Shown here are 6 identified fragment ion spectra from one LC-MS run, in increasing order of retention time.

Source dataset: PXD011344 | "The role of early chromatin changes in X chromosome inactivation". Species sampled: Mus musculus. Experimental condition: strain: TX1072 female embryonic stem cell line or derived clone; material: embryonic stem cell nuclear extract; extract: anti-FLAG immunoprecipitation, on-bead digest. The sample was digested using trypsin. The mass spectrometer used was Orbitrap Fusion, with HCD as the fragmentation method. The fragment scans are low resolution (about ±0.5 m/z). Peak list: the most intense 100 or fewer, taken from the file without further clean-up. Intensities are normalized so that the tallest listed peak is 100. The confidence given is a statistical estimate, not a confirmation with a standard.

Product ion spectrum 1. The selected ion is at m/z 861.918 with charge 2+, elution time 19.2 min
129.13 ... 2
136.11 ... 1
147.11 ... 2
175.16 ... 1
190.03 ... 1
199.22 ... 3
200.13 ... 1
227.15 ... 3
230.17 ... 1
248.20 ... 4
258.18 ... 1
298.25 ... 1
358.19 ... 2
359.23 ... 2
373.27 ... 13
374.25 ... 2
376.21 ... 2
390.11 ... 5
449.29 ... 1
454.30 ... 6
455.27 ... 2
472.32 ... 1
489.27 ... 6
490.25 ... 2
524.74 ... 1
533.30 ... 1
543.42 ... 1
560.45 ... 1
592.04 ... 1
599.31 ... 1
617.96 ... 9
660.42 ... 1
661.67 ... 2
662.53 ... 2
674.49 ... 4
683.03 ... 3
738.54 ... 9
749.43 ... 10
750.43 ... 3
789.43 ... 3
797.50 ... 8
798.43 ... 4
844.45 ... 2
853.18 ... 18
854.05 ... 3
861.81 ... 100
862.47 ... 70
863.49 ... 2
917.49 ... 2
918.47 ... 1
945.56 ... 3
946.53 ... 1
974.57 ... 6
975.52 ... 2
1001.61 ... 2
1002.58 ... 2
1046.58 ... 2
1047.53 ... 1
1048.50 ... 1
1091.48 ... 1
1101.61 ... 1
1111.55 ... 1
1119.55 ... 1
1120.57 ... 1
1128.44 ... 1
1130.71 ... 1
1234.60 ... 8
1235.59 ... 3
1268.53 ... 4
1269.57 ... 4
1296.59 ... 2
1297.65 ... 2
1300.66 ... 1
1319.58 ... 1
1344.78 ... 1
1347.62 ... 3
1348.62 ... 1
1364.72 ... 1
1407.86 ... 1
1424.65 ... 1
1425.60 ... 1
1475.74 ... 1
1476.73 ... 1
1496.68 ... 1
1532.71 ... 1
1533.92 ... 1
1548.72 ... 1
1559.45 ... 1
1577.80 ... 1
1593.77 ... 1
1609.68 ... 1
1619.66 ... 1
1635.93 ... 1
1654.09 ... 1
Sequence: RYEYHPVCADLQTK [secure, 99%]
Cleavages seen: 10 of 13 | Source protein: MICOS complex subunit Mic19 (Chchd3, Q9CRB9) | Observed mass: 1721.821 Da
Annotation: {"136.11": "imm. Y", "147.11": "y1", "230.17": "y2-H2O", "248.20": "y2", "358.19": "y3-H2O", "376.21": "y3", "390.11": "y7²⁺", "449.29": "b3", "472.32": "y4-NH3", "489.27": "y4", "490.25": "y4 isotope", "560.45": "b9²⁺", "617.96": "b10²⁺", "674.49": "b11²⁺", "738.54": "b12²⁺", "749.43": "b5", "750.43": "b5 isotope", "853.18": "parent-H2O²⁺", "917.49": "a7", "945.56": "b7", "946.53": "b7 isotope", "974.57": "y9", "975.52": "y9 isotope", "1048.50": "b8", "1091.48": "a9", "1101.61": "b9-H2O", "1111.55": "y10", "1119.55": "b9", "1120.57": "b9 isotope", "1234.60": "b10", "1235.59": "b10 isotope", "1347.62": "b11", "1348.62": "b11 isotope", "1475.74": "b12", "1476.73": "b12 isotope"}

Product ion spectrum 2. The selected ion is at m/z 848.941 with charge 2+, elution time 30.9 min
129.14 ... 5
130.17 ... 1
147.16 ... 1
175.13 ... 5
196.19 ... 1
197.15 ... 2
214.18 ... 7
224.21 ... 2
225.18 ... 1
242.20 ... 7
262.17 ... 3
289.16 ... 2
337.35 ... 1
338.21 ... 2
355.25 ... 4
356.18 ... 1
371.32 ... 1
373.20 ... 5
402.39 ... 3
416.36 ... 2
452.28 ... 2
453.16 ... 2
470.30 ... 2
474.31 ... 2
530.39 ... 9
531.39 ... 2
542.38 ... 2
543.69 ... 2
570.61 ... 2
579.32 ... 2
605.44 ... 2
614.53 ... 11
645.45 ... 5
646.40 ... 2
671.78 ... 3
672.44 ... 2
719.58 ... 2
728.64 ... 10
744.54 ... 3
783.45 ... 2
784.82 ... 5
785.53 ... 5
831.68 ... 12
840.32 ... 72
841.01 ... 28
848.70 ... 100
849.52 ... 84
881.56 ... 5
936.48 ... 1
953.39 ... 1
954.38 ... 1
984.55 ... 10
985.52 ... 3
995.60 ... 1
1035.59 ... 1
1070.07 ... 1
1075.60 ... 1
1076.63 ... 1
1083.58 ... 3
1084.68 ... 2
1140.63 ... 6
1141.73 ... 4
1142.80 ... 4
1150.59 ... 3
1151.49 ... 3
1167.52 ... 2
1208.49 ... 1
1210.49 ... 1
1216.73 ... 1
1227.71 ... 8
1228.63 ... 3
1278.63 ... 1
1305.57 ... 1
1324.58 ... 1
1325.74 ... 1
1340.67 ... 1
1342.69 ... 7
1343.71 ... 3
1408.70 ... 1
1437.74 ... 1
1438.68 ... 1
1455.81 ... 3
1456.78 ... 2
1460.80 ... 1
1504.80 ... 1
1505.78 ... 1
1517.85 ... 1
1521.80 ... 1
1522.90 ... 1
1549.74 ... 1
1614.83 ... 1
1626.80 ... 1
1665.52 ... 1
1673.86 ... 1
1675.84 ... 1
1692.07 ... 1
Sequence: QLLDSGVCHVDKLNR [secure, 99%]
Cleavages seen: 13 of 14 | Source protein: KN motif and ankyrin repeat domain-containing protein 2 (Kank2, Q8BX02) | Observed mass: 1695.867 Da
Annotation: {"175.13": "y1", "214.18": "a2", "224.21": "b2-H2O", "242.20": "b2", "289.16": "y2", "338.21": "b3-NH3", "355.25": "b3", "356.18": "b3 isotope", "402.39": "y3", "452.28": "b4-H2O", "470.30": "b4", "530.39": "y4", "531.39": "y4 isotope", "542.38": "y9²⁺", "614.53": "y11²⁺ or b6", "645.45": "y5", "646.40": "y5 isotope", "671.78": "y12²⁺", "728.64": "y13²⁺", "744.54": "y6", "840.32": "parent-H2O²⁺", "881.56": "y7", "984.55": "y8", "985.52": "y8 isotope", "1035.59": "b10-NH3", "1083.58": "y9", "1084.68": "y9 isotope", "1140.63": "y10", "1141.73": "y10 isotope", "1150.59": "b11-NH3", "1167.52": "b11", "1227.71": "y11", "1228.63": "y11 isotope", "1342.69": "y12", "1343.71": "y12 isotope", "1455.81": "y13", "1456.78": "y13 isotope"}

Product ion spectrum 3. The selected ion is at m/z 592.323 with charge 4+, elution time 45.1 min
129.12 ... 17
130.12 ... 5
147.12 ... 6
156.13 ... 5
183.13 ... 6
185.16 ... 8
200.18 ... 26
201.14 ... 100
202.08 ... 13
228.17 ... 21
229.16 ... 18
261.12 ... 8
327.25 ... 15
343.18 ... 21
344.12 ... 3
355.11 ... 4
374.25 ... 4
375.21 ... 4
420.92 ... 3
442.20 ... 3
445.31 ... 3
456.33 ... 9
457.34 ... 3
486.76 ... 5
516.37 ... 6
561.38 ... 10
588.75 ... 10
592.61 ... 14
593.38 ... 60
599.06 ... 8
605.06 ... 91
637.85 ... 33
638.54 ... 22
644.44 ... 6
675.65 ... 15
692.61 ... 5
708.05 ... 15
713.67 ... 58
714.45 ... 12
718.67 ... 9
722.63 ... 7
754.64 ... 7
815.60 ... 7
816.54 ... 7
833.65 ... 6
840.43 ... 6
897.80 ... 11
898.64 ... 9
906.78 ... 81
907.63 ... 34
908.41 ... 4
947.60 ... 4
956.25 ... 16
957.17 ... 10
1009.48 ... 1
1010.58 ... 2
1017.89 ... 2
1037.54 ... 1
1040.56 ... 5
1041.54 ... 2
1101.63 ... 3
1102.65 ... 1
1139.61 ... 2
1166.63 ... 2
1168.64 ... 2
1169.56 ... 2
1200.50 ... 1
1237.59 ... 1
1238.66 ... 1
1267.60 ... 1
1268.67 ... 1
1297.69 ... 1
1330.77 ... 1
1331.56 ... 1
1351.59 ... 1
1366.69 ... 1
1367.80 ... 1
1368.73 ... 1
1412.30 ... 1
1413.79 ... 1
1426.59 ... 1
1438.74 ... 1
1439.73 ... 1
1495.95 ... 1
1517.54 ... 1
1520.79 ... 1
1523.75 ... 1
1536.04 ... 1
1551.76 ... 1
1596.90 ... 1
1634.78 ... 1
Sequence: DINLVPTRQEVEAEKQAALNK [secure, 99%]
Cleavages seen: 12 of 20 | Source protein: Pleckstrin homology domain-containing family A member 6 (Plekha6, Q7TQG1) | Observed mass: 2365.263 Da
Annotation: {"129.12": "y1-H2O", "147.12": "y1", "201.14": "a2", "261.12": "y2", "343.18": "b3", "374.25": "y3", "445.31": "y4", "456.33": "b4", "457.34": "b4 isotope", "516.37": "y5", "605.06": "y16³⁺", "637.85": "y17³⁺", "644.44": "y6", "675.65": "y18³⁺", "713.67": "y19³⁺", "897.80": "y16-H2O²⁺ or y16-NH3²⁺", "906.78": "y16²⁺", "956.25": "y17²⁺", "1101.63": "y10", "1102.65": "y10 isotope", "1166.63": "b10"}

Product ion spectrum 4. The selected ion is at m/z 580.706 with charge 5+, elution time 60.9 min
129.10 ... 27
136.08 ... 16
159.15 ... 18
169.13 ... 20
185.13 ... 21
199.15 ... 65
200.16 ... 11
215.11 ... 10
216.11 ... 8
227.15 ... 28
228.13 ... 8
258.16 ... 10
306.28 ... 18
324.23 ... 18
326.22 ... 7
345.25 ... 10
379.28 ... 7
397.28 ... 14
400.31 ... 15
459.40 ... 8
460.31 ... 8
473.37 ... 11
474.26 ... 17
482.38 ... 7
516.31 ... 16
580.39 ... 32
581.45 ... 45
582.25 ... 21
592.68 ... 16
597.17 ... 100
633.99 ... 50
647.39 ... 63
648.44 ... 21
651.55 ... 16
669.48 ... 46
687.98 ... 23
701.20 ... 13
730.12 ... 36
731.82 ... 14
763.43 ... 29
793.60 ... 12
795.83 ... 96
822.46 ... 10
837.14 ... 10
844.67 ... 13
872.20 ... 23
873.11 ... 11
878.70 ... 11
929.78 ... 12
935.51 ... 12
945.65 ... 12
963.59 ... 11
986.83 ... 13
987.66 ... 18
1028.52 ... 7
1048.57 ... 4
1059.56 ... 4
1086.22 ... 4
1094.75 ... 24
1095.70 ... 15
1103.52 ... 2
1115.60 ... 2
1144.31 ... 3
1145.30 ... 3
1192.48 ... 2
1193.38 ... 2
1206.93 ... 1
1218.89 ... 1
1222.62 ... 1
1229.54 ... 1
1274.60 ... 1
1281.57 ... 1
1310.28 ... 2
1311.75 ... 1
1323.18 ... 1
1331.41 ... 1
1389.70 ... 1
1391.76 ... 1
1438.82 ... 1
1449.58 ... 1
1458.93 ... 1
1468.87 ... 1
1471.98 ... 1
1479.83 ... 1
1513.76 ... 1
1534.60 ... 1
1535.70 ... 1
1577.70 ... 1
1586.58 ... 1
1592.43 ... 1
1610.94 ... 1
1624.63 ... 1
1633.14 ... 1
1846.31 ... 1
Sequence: LLAAFPVSKDDAPERLYVDSTHELGR [secure, 99%]
Cleavages seen: 10 of 25 | Source protein: Pleckstrin homology domain containing, family G (with RhoGef domain) member 1 (Plekhg1, A0A5F8MPP0) | Observed mass: 2898.494 Da
Annotation: {"136.08": "imm. Y", "185.13": "b4²⁺", "199.15": "a2", "215.11": "y2-NH3", "227.15": "b2", "306.28": "y5²⁺", "345.25": "y3", "400.31": "y7²⁺ or b8²⁺", "474.26": "y4", "516.31": "b5", "701.20": "y18³⁺ or b19³⁺", "730.12": "y19³⁺ or b20³⁺", "763.43": "y20³⁺", "795.83": "y21³⁺", "844.67": "y22³⁺", "872.20": "y15²⁺", "929.78": "y16²⁺ or y25³⁺", "986.83": "y17²⁺", "1094.75": "y19²⁺ or b20²⁺", "1144.31": "y20²⁺", "1610.94": "b15"}

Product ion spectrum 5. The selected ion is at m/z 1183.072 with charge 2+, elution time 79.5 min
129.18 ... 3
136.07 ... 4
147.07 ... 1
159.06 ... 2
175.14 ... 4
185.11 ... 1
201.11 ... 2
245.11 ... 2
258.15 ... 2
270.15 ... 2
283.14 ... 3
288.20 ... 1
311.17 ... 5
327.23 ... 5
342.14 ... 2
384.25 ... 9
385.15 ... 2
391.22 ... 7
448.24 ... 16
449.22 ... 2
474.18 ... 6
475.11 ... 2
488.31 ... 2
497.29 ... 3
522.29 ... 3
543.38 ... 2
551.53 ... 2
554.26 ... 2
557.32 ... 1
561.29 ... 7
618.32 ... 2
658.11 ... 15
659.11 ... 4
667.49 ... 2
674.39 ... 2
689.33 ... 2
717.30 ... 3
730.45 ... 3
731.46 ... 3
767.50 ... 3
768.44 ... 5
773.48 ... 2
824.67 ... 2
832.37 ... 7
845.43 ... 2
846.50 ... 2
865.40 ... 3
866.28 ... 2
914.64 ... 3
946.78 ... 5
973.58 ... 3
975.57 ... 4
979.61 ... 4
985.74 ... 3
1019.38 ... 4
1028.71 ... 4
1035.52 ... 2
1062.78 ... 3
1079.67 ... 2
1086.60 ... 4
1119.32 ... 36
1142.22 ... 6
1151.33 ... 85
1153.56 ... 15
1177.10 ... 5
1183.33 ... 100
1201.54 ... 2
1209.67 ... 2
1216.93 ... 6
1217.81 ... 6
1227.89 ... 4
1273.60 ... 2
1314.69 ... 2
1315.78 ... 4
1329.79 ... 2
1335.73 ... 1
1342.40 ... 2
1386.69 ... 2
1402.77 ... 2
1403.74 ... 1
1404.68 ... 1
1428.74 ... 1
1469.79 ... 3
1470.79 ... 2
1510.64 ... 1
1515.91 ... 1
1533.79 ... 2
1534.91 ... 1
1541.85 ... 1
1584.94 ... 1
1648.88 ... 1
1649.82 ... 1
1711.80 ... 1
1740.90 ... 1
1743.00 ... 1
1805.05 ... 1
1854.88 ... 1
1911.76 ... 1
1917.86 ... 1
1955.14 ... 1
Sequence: M[Oxidation]YYSGVDPTKDIFTGLIGPM[Oxidation]K [secure, 99%]
Cleavages seen: 11 of 20 | Source protein: Ceruloplasmin (Cp, Q61147) | Observed mass: 2364.129 Da
Annotation: {"129.18": "y1-H2O", "136.07": "imm. Y", "283.14": "a2", "311.17": "b2", "391.22": "y3", "448.24": "y4", "449.22": "y4 isotope", "474.18": "b3", "475.11": "b3 isotope", "618.32": "b5", "674.39": "y6", "689.33": "a6", "717.30": "b6", "731.46": "y7", "832.37": "b7", "979.61": "y9", "1273.60": "b11", "1386.69": "b12"}

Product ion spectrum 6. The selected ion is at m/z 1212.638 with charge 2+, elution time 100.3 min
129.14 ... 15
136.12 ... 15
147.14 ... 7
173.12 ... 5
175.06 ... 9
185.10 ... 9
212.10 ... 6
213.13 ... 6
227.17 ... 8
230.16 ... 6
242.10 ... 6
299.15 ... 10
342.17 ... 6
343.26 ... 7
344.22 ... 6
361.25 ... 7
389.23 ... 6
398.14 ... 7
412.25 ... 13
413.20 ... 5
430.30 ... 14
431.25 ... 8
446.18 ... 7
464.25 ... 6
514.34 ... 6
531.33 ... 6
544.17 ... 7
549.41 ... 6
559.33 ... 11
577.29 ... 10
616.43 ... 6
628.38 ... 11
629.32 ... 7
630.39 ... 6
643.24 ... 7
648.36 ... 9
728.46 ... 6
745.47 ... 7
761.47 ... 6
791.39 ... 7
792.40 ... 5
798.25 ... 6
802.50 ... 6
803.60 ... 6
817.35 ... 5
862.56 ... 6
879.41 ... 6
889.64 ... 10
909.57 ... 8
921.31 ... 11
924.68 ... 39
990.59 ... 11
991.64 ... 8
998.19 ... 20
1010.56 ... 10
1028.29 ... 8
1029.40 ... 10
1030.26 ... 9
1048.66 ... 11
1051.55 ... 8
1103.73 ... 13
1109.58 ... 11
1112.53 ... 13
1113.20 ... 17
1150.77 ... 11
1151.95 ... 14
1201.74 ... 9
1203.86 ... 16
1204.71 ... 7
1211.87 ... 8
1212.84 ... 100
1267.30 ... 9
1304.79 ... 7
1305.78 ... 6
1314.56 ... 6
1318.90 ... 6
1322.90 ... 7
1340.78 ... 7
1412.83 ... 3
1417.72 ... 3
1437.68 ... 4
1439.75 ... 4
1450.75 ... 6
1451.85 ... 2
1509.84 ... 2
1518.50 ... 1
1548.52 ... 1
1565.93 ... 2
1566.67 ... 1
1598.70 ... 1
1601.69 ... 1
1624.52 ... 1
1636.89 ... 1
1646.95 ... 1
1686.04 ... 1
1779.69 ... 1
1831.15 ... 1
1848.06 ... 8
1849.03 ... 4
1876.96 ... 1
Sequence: LSQTFPNADFAEITKLATDLTK [secure, 99%]
Cleavages seen: 13 of 21 | Source protein: Albumin (Alb, P07724) | Observed mass: 2423.261 Da
Annotation: {"129.14": "y1-H2O", "147.14": "y1", "173.12": "a2", "230.16": "y2-H2O", "343.26": "y3-H2O", "361.25": "y3", "412.25": "b4-H2O", "430.30": "b4", "549.41": "a5", "559.33": "b5-H2O or y5-H2O", "577.29": "b5 or y5", "648.36": "y6", "761.47": "y7", "889.64": "y8", "924.68": "y17²⁺ or b17²⁺", "990.59": "y9", "991.64": "y9 isotope", "998.19": "y18²⁺", "1048.66": "y19²⁺", "1103.73": "y10", "1112.53": "y20²⁺", "1203.86": "parent-H2O²⁺", "1417.72": "b13-NH3", "1450.75": "y13", "1451.85": "y13 isotope", "1565.93": "y14", "1636.89": "y15", "1646.95": "b15-NH3"}